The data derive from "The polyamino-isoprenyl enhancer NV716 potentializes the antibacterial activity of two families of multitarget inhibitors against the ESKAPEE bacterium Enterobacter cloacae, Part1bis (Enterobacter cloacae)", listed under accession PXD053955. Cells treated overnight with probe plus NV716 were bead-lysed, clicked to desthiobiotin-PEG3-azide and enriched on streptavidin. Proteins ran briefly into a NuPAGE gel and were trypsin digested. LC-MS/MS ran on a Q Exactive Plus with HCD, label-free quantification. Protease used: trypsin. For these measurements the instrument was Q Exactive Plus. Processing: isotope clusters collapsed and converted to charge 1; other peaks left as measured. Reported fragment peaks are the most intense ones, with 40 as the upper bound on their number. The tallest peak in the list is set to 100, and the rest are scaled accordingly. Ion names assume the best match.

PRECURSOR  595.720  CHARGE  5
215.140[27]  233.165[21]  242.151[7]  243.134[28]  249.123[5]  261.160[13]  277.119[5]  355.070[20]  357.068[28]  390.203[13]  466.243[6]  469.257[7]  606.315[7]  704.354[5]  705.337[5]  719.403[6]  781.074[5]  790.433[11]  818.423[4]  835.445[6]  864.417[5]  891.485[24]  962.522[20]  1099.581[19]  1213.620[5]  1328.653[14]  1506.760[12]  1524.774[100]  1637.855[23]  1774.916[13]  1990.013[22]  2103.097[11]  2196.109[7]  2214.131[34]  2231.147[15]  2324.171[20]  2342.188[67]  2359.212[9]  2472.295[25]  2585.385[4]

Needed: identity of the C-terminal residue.
Arginine (R).

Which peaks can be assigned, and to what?
a2 at 215.140, FL-CO internal at 233.165, IQ internal at 242.151, b2 at 243.134, EF-CO internal at 249.123, FL internal at 261.160, EF internal at 277.119, b3 at 390.203, LSQH internal at 466.243, y3 at 469.257, y4 at 606.315, y5 at 719.403, y6 at 790.433, y7 at 891.485, y8 at 962.522, y9 at 1099.581, y11 at 1328.653, y13-H2O at 1506.760, y13 at 1524.774, y14 at 1637.855, y15 at 1774.916, y17 at 1990.013, y18 at 2103.097, y19-NH3 at 2214.131, y19 at 2231.147, y20-NH3 at 2342.188, y20 at 2359.212, y21 at 2472.295, y22 at 2585.385

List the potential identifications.
IEFLIQQLSQHLPVNDHATALHFFR
Estimated confidence: 0.99
Other possibilities: none found

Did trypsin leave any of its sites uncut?
No missed sites.

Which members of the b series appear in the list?
b2 and b3.